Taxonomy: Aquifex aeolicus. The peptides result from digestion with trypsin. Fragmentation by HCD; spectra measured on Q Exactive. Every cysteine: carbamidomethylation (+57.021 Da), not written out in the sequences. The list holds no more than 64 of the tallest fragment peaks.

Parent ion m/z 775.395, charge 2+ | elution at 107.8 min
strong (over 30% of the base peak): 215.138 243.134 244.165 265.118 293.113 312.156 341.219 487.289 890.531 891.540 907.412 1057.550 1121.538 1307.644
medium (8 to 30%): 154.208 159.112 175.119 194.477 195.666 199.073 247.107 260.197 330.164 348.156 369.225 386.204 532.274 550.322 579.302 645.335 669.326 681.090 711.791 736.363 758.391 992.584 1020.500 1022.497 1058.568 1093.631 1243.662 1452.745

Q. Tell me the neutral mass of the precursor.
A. First m/z − 1.00728, then × 2: 1548.775 Da.

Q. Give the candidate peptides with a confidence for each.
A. LESVTLDM[+15.9949]LGQAEK
Confidence: 99%

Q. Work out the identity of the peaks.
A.
m/z 532.274: y5
m/z 907.412: y8
m/z 1020.500: y9
m/z 1121.538: y10
m/z 1307.644: y12
m/z 243.134: b2
m/z 330.164: b3
m/z 758.391: b7
m/z 1057.550: y10-CH4SO
m/z 312.156: b3-H2O
m/z 215.138: a2

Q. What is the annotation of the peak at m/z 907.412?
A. m/z 907.412 is labelled y8, which refers to the last 8 residues (DMLGQAEK), charge 1+.

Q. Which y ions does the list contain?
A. y5, y8, y9, y10 and y12.